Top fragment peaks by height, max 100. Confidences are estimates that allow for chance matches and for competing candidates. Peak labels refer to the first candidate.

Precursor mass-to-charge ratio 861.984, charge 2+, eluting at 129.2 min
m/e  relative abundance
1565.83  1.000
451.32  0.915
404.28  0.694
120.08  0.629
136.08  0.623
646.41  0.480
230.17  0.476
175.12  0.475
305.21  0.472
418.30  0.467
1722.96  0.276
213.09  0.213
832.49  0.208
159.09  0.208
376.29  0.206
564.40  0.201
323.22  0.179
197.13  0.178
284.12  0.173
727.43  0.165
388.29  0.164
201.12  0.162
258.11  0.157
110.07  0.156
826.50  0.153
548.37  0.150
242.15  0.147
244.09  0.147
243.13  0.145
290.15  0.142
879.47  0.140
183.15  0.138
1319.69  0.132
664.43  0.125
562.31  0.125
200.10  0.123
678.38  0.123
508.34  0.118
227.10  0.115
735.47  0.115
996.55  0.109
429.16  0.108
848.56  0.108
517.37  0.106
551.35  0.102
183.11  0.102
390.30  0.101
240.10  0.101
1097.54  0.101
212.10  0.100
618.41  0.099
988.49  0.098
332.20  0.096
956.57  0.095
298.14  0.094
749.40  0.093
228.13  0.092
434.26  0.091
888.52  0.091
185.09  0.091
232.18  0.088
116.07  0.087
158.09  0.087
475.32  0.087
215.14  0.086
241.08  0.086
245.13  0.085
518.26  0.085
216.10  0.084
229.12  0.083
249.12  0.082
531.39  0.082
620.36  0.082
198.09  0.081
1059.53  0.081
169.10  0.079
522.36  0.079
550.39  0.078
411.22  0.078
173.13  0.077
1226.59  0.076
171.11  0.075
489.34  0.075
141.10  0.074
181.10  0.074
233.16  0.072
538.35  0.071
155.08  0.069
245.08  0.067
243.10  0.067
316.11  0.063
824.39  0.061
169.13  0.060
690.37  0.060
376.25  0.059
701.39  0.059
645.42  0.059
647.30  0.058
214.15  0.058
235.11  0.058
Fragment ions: {"y1": 175.12, "y2": 290.15, "y4": 518.26, "y5": 647.30, "y8": 988.49, "y9": 1059.53, "y11": 1319.69, "b1": 404.28, "b2": 551.35, "b3": 664.43, "b4": 735.47, "b5": 848.56, "y1-NH3": 158.09, "a1": 376.29, "p": 1722.96, "immonium F": 120.08, "cleaved tag": 305.21}
Candidate peptides:
- (tmtpro)-VFLALVEEVEDR (prob. 99%)
Explained intensity: 24% | Cleavages seen: 9 of 11 | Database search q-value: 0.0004 | Protein's organism: Mus musculus | Residues the ladder does not order: V6-E7, V9-E10

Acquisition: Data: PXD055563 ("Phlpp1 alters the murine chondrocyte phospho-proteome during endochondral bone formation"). Taxonomy: Mus musculus. Conditions of this sample: material: chondrocytes; extract: total protein (unenriched); fraction: 08. Proteolytic enzyme: trypsin. The instrument used was Orbitrap Fusion Lumos.